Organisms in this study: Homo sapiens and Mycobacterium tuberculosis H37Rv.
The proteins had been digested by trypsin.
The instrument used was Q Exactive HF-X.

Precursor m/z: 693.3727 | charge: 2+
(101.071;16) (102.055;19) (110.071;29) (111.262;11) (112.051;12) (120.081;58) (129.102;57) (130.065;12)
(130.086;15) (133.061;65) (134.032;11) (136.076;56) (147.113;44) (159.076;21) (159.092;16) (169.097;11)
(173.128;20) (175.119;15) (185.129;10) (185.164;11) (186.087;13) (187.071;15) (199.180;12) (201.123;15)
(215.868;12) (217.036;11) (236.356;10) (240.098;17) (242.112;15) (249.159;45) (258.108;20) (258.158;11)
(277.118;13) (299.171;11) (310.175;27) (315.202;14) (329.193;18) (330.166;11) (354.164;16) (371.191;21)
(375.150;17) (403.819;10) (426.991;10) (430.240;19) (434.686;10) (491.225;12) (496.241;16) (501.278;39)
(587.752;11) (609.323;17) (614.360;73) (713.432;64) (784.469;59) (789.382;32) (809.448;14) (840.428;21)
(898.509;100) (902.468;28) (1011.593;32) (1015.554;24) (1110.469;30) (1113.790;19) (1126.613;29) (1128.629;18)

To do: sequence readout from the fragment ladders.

The precursor at m/z 693.3727, charge 2+, has a neutral mass of 1384.731 Da.

y series | from C-terminus | start H2O + H+ (19.018):
y1 175.119: +156.101 = R
y3 329.193: +154.074 = a gap consistent with G + P
y4 430.240: +101.047 = T
y5 501.278: +71.038 = A
y6 614.360: +113.082 = L/I
y7 713.432: +99.072 = V
y8 784.469: +71.037 = A
y9 898.509: +114.040 = N
y10 1011.593: +113.084 = L/I
y11 1126.613: +115.020 = D
Remaining mass between the last y ion and MH+: 259.13 = a gap consistent with K + M

b ladder, read from the N-terminal end, beginning with a proton (1.007):
b2 159.076: +158.069 = a gap consistent with A + S, or G + T
b4 375.150: +216.074 = a gap consistent with D + T, or E + S

Between the cleavages of b 159.076 and y 1126.613, by the precursor mass: 101.06 = T

The steps fix [158.069 Da]TDLNAVLAT[154.074 Da]R, where a mass stands for residues that they leave open. Mass does not tell L from I, so L stands for either.

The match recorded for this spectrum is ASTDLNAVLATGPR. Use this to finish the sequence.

158.069 = AS (calculated 158.069)
154.074 = GP (calculated 154.074)
Peptide mass: 1384.731 Da (calculated).

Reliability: 0.99
Annotation: 175.119 y1, 329.193 y3, 430.240 y4, 501.278 y5, 614.360 y6, 713.432 y7, 784.469 y8, 898.509 y9, 1011.593 y10, 1126.613 y11, 159.076 b2, 375.150 b4, 242.112 b3-H2O, 299.171 internal-LNA, 330.166 internal-TDL